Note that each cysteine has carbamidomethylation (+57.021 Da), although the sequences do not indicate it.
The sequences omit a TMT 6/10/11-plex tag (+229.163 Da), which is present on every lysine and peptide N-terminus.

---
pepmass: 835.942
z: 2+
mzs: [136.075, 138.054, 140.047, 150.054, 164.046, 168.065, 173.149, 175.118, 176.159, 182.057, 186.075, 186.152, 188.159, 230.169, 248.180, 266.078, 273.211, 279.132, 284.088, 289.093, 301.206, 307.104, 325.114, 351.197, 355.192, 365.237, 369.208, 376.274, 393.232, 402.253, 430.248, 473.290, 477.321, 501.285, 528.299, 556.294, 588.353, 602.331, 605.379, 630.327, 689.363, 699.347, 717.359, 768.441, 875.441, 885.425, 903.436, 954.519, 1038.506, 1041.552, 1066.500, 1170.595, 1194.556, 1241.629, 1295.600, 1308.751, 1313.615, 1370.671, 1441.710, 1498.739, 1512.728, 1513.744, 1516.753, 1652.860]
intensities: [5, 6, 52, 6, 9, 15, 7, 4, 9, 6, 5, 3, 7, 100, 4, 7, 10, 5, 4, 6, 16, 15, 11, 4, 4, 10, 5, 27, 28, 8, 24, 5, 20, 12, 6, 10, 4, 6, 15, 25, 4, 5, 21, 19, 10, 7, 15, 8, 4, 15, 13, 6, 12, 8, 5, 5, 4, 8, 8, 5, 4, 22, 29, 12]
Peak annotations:
  136.08 Y immonium
  230.17 intact tag
  273.21 a1
  301.21 b1
  376.27 y1
  402.25 a2
  430.25 b2
  473.29 a3
  477.32 y2
  501.29 b3
  588.35 y3-NH3
  602.33 a4
  605.38 y3
  630.33 b4
  689.36 a5
  699.35 b5-H2O
  717.36 b5
  768.44 y4
  875.44 a6
  885.43 b6-H2O
  903.44 b6
  954.52 y5
  1038.51 a7
  1041.55 y6
  1066.50 b7
  1170.60 y7
  1194.56 b8
  1241.63 y8
  1295.60 b9
  1370.67 y9
Peptide call: AEAESWYQTK
Conf.: confident
Could also be: -
Modifications: only the fixed ones
Calculated mass: 1669.8717 Da
Share of listed intensity explained: 56%
Bond coverage: 9 of 9
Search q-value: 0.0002

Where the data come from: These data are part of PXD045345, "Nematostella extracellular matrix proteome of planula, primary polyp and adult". Origin (species): Nematostella vectensis. Experimental condition: material: decellularized mesoglea (extracellular matrix). The digesting enzyme was trypsin. Data acquired on Q Exactive.